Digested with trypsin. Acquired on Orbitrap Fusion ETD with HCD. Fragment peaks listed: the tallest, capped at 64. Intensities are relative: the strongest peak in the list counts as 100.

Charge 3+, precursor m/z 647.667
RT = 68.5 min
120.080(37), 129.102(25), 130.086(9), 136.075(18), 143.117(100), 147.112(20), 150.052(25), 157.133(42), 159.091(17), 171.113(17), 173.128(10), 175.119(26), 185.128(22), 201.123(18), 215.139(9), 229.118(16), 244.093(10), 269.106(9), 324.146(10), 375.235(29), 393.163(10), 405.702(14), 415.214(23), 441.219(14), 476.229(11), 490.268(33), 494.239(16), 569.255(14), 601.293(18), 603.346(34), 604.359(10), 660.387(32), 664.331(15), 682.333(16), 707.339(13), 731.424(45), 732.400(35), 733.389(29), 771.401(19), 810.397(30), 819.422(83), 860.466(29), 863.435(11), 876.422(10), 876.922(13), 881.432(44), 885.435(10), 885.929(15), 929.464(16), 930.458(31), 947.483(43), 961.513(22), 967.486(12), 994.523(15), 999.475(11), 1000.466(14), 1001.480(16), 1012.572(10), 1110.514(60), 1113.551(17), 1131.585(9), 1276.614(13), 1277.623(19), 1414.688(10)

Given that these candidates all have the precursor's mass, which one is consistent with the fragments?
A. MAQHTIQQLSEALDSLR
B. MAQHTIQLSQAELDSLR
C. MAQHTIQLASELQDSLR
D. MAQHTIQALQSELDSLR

D, i.e. MAQHTIQALQSELDSLR.

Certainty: confident, 99%
Peak annotations: 819.422: y7; 881.432: b8; 947.483: y8; 732.400: y6; 603.346: y5; 490.268: y4; 930.458: y8-NH3; 810.397: b7; 375.235: y3; 175.119: y1; 682.333: b6; 929.464: y8-H2O; 664.331: b6-H2O; 994.523: b9; 441.219: b8++; 569.255: b5; 405.702: b7++; 863.435: b8-H2O; 1131.585: y10